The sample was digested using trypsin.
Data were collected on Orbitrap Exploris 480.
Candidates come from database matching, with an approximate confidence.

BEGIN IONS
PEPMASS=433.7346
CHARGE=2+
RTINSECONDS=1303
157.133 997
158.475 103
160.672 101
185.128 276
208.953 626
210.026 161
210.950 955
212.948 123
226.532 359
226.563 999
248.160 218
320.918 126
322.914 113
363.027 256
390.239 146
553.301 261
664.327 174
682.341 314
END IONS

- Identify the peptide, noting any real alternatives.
  1. ALEYAATK (confidence 99%)

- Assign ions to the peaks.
  248.16 [y2+ +TK]; 390.24 [y4+ +AA]; 553.30 [y5+ +Y]; 682.34 [y6+ +E]; 185.13 [b2+ +AL]; 664.33 [y6-H2O+]; 157.13 [a2+]

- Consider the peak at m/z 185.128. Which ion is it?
  At m/z 185.128: b2+, corresponding to the first 2 residues (AL), charge 1+.

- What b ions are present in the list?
  b2.

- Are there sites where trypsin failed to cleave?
  The peptide contains none.